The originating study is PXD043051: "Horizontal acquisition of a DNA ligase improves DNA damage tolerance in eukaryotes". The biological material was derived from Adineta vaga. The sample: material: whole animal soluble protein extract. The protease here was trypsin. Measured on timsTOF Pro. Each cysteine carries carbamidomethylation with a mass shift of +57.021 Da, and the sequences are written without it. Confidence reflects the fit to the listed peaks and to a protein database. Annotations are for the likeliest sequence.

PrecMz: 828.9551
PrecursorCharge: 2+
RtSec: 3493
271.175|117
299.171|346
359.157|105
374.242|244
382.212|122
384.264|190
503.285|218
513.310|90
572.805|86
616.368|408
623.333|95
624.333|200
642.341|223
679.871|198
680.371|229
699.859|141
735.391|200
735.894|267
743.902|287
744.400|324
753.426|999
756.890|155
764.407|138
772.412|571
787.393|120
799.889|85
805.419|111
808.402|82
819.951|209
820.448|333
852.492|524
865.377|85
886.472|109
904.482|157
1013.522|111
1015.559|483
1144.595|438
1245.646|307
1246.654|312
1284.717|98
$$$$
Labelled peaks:
753.43,y6
772.41,y13 2+
852.49,y7
1015.56,y8
1144.60,y9
616.37,y5
299.17,b3
820.45,precursor-NH3 2+
744.40,y12 2+ M+1
1246.65,y10 M+1
1245.65,y10
743.90,y12 2+
735.89,y12-NH3 2+ M+1
374.24,y3
680.37,y11 2+ M+1
642.34,b6
503.29,y4
819.95,precursor-H2O 2+
624.33,b6-H2O
735.39,y12-NH3 2+
679.87,y11 2+
904.48,b8
787.39,b7-H2O
271.18,a3
805.42,b7
886.47,b8-H2O
623.33,y10 2+
513.31,b5
572.81,y9 2+
Putative IDs:
1. IGQLTEYVHLENIK (confidence 99%)
Formula: C75H121N19O23 | Observed mass: 1655.896 Da | Order taken from the database: N12-K14